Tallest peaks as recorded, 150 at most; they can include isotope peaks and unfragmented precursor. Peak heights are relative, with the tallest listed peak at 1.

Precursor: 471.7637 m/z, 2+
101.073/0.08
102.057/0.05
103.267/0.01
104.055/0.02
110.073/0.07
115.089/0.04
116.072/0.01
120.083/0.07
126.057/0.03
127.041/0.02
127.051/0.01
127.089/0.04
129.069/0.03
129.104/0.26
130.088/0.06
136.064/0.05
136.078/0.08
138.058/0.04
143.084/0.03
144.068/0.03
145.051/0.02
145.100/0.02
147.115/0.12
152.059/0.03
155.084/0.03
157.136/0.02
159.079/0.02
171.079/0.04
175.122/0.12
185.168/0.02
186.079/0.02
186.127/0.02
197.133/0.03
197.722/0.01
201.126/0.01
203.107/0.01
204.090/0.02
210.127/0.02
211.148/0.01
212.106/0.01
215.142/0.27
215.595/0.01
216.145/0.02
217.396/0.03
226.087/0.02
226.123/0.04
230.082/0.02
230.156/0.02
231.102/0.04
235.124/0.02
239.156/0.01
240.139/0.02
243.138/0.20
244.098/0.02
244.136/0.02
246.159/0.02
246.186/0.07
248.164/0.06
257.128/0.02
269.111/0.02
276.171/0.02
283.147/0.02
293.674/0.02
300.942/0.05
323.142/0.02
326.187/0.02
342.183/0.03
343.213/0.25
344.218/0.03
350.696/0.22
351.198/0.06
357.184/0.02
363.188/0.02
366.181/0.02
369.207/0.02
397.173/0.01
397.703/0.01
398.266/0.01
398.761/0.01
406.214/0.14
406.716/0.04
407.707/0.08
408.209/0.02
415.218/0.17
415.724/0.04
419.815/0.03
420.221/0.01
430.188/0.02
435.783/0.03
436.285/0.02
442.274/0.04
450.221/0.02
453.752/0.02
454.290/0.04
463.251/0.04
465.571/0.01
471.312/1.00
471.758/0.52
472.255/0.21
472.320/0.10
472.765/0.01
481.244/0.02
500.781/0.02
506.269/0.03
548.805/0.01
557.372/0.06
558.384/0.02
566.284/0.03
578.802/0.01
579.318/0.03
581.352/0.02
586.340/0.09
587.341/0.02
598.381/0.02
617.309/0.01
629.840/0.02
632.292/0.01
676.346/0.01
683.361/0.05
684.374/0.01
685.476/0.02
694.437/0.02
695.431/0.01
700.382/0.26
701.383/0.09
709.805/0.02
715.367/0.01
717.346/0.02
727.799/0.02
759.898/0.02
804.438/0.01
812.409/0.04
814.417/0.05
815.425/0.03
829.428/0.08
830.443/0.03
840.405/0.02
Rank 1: LENDKPAR - 0.98
PTMs: none
Chemical formula: C39H67N13O14
Calculated monoisotopic mass: 941.4930 Da
Mass error: +21.0 ppm
Matched intensity: 39%
Bonds covered: 6 of 7
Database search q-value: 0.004
Protein's organism: Brochothrix thermosphacta
Observed mass: 941.513 Da
Fragment matches:
ion	m/z
E immonium	102.057
y1	175.122
a2	215.142
a2 13C	216.145
b2	243.138
y2	246.159
y5++	293.674
y3-NH3	326.187
y6-NH3++	342.183
y3	343.213
y3 13C	344.218
y6++	350.696
y6++ 13C	351.198
b3	357.184
y7-H2O++	406.214
y7-H2O++ 13C	406.716
y7++	415.218
parent-NH3++	463.251
parent++	471.758
y5	586.340
y5 13C	587.341
y6-NH3	683.361
y6	700.382
y6 13C	701.383
y7-NH3	812.409
y7	829.428

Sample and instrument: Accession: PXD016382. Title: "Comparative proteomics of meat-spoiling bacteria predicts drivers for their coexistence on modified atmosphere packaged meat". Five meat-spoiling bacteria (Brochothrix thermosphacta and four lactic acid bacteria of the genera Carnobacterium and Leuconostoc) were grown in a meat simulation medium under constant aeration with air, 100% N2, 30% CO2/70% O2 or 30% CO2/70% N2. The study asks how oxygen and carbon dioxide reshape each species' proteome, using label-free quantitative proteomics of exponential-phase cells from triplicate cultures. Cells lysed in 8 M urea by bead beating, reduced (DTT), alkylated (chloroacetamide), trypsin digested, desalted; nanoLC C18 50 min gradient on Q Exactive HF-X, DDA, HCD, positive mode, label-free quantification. Conditions of this sample: material: bacterial cells; medium: meat simulation medium; time: exponential growth phase. The protease here was trypsin. MS/MS on Q Exactive HF-X, fragmentation by HCD.